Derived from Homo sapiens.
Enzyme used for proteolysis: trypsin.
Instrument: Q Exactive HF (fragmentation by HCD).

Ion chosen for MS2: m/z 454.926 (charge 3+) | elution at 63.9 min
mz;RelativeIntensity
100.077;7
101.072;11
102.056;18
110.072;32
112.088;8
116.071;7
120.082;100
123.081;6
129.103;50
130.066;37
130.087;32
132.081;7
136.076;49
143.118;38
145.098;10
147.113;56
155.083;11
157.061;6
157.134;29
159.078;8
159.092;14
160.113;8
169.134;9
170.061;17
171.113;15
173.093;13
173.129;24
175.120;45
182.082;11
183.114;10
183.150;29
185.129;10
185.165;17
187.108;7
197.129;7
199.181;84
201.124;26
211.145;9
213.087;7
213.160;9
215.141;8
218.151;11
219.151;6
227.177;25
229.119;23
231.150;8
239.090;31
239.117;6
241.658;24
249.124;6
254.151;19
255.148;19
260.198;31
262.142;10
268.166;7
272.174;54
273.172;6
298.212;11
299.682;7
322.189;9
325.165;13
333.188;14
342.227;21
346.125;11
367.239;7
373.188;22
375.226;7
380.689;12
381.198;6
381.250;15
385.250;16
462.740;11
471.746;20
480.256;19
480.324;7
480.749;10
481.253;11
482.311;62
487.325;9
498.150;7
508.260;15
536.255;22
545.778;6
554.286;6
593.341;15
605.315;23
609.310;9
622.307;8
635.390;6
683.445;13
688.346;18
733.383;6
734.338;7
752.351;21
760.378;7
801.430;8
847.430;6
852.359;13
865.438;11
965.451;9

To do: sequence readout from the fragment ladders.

The uncharged mass of the precursor at m/z 454.926 (3+) is 1361.756 Da.

Reading from the C-terminal end, the y series starts at water plus a proton (19.018):
y1 147.113: +128.095 = K
y2 260.198: +113.085 = L/I
y3 375.226: +115.028 = D
y5 605.315: +230.089 = a gap that fits E + T, or M + V (order open)
y6 752.351: +147.036 = M(+15.99)
y7 865.438: +113.087 = L/I
Step from the final y ion to the whole peptide (MH+): 497.33 = a gap, left open

b ions read from the N-terminal end; the starting point is a proton (1.007):
b2 227.177: +226.170 = a mass that would fit L/I + L/I
b3 298.212: +71.035 = A

Given the precursor mass, the b ion at 298.212 and the y ion at 865.438 break bonds that are 200.12 apart: a gap that fits L/I + S, or T + V (order open)

So far the sequence reads [226.170 Da]A[200.12 Da]LM[Oxidation][230.089 Da]DLK, with masses in place of the unread parts. Any L could be I.

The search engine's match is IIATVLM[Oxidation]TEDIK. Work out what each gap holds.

II weighs 226.168, for the gap of 226.170.
TV weighs 200.116, for the gap of 200.12.
TE weighs 230.090, for the gap of 230.089.
Calculated mass 1361.748 Da; observed 1361.756 Da.

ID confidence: near certain
Fragment annotation: y1 147.113, y2 260.198, y3 375.226, y5 605.315, y6 752.351, y7 865.438, b2 227.177, b3 298.212, y1-H2O 129.103, y1-NH3 130.087, y6-H2O 734.338, y7-H2O 847.430, b4-H2O 381.250, b5-H2O 480.324, a2 199.181, Imm-E 102.056